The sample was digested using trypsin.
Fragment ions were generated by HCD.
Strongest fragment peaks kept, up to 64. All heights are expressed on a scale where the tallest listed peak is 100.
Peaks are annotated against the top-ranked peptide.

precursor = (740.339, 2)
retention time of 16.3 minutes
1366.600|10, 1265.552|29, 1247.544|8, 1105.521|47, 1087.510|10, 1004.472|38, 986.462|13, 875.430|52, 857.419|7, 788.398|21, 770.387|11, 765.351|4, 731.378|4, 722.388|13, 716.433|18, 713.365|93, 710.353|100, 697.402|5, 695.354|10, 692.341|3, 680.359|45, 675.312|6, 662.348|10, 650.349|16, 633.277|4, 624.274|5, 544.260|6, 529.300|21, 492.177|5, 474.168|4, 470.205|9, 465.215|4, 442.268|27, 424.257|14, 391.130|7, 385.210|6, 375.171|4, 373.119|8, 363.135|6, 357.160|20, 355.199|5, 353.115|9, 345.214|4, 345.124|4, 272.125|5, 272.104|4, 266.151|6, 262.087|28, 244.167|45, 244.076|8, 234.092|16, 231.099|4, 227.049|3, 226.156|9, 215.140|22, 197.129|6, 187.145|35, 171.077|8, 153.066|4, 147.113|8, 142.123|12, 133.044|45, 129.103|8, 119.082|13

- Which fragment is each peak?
  147.113 = y1 +K, 244.167 = y2 +P, 345.214 = y3 +T, 442.268 = y4 +P, 529.300 = y5 +S, 731.378 = y6 +W[Oxidation], 788.398 = y7 +G, 875.430 = y8 +S, 1004.472 = y9 +E, 1105.521 = y10 +T, 1265.552 = y11 +C[Carbamidomethyl], 633.277 = y11^2, 1366.600 = y12 +T, 215.140 = b2 +IT, 375.171 = b3 +C[Carbamidomethyl], 129.103 = y1-H2O, 226.156 = y2-H2O, 424.257 = y4-H2O, 713.365 = y6-H2O, 770.387 = y7-H2O, 857.419 = y8-H2O, 986.462 = y9-H2O, 1087.510 = y10-H2O, 544.260 = y10-H2O^2, 1247.544 = y11-H2O, 624.274 = y11-H2O^2, 197.129 = b2-H2O, 357.160 = b3-H2O, 187.145 = a2, 231.099 = internal TE, 234.092 = internal TC[Carbamidomethyl]-CO, 244.076 = internal TC[Carbamidomethyl]-H2O, 262.087 = internal TC[Carbamidomethyl], 345.124 = internal TC[Carbamidomethyl]T-H2O, 363.135 = internal TC[Carbamidomethyl]T, 373.119 = internal C[Carbamidomethyl]TE-H2O, 391.130 = internal C[Carbamidomethyl]TE, 492.177 = internal TC[Carbamidomethyl]TE, 133.044 = imm. C(cam)

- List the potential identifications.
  {"ITC[Carbamidomethyl]TESGW[Oxidation]SPTPK": 0.90}

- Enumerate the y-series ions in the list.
  y1, y2, y3, y4, y5, y6, y7, y8, y9, y10, y11 and y12.

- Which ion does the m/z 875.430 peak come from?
  m/z 875.430 is y8: the last 8 residues (SGWSPTPK), charge 1+.

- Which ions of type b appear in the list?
  b2 and b3.